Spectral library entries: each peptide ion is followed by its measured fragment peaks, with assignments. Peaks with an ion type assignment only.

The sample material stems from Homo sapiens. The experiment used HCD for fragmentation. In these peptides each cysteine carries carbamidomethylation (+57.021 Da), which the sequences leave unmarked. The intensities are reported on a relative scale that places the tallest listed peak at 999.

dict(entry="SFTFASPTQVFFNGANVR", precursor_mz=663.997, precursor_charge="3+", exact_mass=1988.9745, mz=np.array([120.081,171.112,175.119,181.097,199.108,200.139,207.112,219.149,221.128,228.134,230.112,235.107,247.144,249.123,267.149,274.186,295.143,306.144,309.155,318.144,320.161,327.166,336.155,388.232,407.192,414.198,426.235,459.268,465.212,516.288,536.250,554.258,613.303,623.279,630.330,641.293,675.353,760.371,777.398,907.439,924.466,949.440,967.452,1006.518,1023.536,1048.501,1066.511,1134.569,1151.591,1252.654,1349.693,1350.685]), abundance=np.array([999,45,111,44,39,248,740,196,118,144,40,299,124,118,123,49,50,34,135,201,56,184,166,70,48,88,102,74,79,462,87,59,112,129,685,83,69,129,892,107,847,86,57,35,299,47,47,44,64,34,55,55]), label=["immonium F","internal PT-CO","y1","internal PT-H2O","internal PT","internal QV-CO","a2","internal VF-CO","internal FT-CO","internal QV","internal TQ","b2","internal VF","internal FT","internal FF-CO","y2","internal FF","internal FAS","internal PTQ-H2O","b3-H2O","internal TFA","internal PTQ","b3","y3","internal TFAS","internal SPTQ","internal PTQV","y4","b4-H2O","y5","b5-H2O","b5","y6-NH3","b6-H2O","y6","b6","y12^2","y7-NH3","y7","y8-NH3","y8","b9-H2O","b9","y9-NH3","y9","b10-H2O","b10","y10-NH3","y10","y11","y12","y12 isotope"])
Probability correct: 99%

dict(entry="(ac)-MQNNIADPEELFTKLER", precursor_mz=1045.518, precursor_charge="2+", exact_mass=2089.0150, mz=np.array([101.072,120.081,146.063,174.059,175.119,200.140,213.088,228.135,229.094,243.110,243.133,302.117,304.163,342.178,356.148,357.151,416.158,417.246,469.232,470.240,502.208,513.177,530.203,545.342,615.295,626.258,631.346,643.287,646.391,697.302,714.322,724.373,793.459,812.324,837.946,894.958,895.455,906.541,950.474,950.984,958.993,1035.589,1037.007,1037.510,1243.656,1261.681,1359.685,1376.708,1429.739,1430.741,1447.747,1560.821,1674.851,1788.898]), abundance=np.array([123,46,49,107,104,70,48,106,77,117,21,230,63,67,34,138,80,136,19,20,50,129,611,55,53,59,118,420,78,43,49,18,99,62,17,20,38,97,42,54,42,78,79,135,50,999,19,282,52,62,541,83,55,32]), label=["immonium Q","immonium F","a1","b1","y1","internal NI-CO","internal DP","internal NI","internal NN","internal QN","internal EL","b2","y2","internal NNI","internal PEE","internal QNN","b3","y3","internal PEEL","internal QNNI","a4","b4-NH3","b4","y4","a5","b5-NH3","y10^2","b5","y5","b6-NH3","b6","y12^2","y6","b7-NH3","y14^2","y15^2","y15^2 isotope","y7","y16-NH3^2","y16-NH3^2 isotope","y16^2","y8","prec-NH3^2","prec-NH3^2 isotope","y10-H2O","y10","y11-NH3","y11","y12-H2O","y12-NH3","y12","y13","y14","y15"])
Probability correct: 99%

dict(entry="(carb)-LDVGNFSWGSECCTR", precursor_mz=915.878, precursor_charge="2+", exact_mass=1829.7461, mz=np.array([129.102,157.096,158.092,159.091,172.071,175.118,187.107,215.102,234.123,262.117,271.139,272.122,276.165,319.138,343.196,371.191,386.164,418.208,428.211,436.196,525.223,596.226,672.299,689.323,725.266,812.298,869.320,1055.398,1142.429,1289.495,1403.530,1460.566,1461.573]), abundance=np.array([245,225,28,258,72,219,140,71,28,25,127,534,72,50,296,418,65,86,155,123,24,343,141,246,180,230,999,405,467,105,27,79,83]), label=["a1","b1","y1-NH3","immonium W","internal GN","y1","internal DV-CO","internal DV","internal NF-CO","internal NF","internal VGN","b2","y2","internal GNF","a3","b3","internal DVGN","internal VGNF","b4","y3","b5-NH3","y4","b6-NH3","b6","y5","y6","y7","y8","y9","y10","y11","y12","y12 isotope"])
Probability correct: 99%